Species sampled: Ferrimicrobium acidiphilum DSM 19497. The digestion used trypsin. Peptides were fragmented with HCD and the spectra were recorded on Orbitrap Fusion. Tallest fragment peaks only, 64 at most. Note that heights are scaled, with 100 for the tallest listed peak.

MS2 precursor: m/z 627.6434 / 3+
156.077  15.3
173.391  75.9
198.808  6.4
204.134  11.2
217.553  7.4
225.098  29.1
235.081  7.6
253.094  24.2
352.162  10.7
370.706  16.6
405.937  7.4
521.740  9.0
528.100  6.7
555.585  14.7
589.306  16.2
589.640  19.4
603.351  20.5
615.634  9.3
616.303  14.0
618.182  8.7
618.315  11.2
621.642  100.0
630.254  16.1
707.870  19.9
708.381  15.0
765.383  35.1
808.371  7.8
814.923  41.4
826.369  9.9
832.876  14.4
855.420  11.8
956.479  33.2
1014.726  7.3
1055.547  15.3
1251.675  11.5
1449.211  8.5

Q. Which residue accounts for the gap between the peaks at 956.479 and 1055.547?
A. The gap comes to 99.068. The residue that fits is valine (V), residue mass 99.068.

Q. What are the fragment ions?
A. {"y2 +GK": 204.134, "y6": 603.351, "y7++ +H": 370.706, "y9 +TD": 956.479, "y10 +V": 1055.547, "y12 +PV": 1251.675, "y13++ +Y": 707.870, "y14++ +D": 765.383, "y15++ +V": 814.923, "b2 +N(+0.98)H": 253.094, "b3 +V": 352.162, "b5 +DY": 630.254, "b7 +PV": 826.369, "b2-H2O": 235.081, "b7-H2O": 808.371, "a2": 225.098, "precursor-H2O+++": 621.642}

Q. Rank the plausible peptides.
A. {"N(+0.98)HVDYPVVTDHASLQGK": 0.98}

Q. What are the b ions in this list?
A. b2, b3, b5 and b7.

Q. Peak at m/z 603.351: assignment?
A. m/z 603.351 represents y6, namely the last 6 residues (ASLQGK), charge 1+.